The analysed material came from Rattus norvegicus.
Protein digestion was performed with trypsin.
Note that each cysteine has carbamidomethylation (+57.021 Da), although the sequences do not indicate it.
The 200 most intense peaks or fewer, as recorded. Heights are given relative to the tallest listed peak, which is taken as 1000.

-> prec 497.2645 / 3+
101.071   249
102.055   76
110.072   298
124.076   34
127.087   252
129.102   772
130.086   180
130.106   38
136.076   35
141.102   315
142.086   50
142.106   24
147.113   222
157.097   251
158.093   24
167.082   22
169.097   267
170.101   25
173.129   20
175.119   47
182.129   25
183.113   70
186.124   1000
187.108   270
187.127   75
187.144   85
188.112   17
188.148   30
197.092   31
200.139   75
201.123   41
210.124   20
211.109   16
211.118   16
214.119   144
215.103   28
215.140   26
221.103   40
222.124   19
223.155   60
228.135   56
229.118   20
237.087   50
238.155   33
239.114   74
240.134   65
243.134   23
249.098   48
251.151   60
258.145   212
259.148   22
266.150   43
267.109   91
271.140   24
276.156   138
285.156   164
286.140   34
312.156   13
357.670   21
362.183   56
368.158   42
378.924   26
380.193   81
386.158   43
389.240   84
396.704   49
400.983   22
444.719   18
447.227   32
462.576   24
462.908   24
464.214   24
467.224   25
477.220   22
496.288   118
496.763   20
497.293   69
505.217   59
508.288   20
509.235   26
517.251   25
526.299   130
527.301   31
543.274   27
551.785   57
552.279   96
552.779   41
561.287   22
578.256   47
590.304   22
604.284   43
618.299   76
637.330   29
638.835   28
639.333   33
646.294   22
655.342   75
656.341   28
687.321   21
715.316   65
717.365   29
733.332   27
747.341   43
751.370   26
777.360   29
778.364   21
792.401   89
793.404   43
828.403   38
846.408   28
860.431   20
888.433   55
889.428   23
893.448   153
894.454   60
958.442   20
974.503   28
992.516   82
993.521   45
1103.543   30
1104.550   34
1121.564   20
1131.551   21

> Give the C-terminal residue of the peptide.
The residue is lysine (K).

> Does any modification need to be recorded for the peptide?
No, none to report.

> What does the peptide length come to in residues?
A total of 13 residues.

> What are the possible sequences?
NVGVQVTHEHIEK (very high)

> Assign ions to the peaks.
101.071 = Q immonium, 102.055 = E immonium, 110.072 = H immonium, 129.102 = y(1)-H2O, 130.086 = y(1)-NH3, 130.106 = y(1)-H2O iso1, 147.113 = y(1), 186.124 = a(2), 187.127 = a(2) iso1, 197.092 = b(2)-NH3, 214.119 = b(2), 258.145 = y(2)-H2O, 259.148 = y(2)-H2O iso1, 271.140 = b(3), 276.156 = y(2), 285.156 = GVQ internal, 362.183 = EHI-H2O internal, 368.158 = THE internal, 380.193 = EHI internal, 389.240 = y(3), 396.704 = y(6)++, 447.227 = y(7)++, 467.224 = VTHE internal, 505.217 = THEH internal, 508.288 = y(4)-H2O, 509.235 = EHIE internal, 517.251 = HEHI internal, 526.299 = y(4), 527.301 = y(4) iso1, 551.785 = y(9)-H2O++, 552.279 = y(9)-NH3++, 552.779 = y(9)-NH3++ iso1, 637.330 = y(5)-H2O, 638.835 = y(11)++, 639.333 = y(11)++ iso1, 655.342 = y(5), 656.341 = y(5) iso1, 792.401 = y(6), 793.404 = y(6) iso1, 893.448 = y(7), 894.454 = y(7) iso1, 974.503 = y(8)-H2O, 992.516 = y(8), 993.521 = y(8) iso1, 1103.543 = y(9)-NH3, 1104.550 = y(9)-NH3 iso1

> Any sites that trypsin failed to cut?
Count: 0.

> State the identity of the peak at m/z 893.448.
m/z 893.448 is due to y(7), that is, the last 7 residues (THEHIEK), charge 1+.

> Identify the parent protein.
AADACL2 family member 2 like 1 (Aadacl2fm2l1, D4A8F5), residues 356 to 368.

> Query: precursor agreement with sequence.
The calculated m/z comes out at 497.2634, for an error of +2.1 ppm.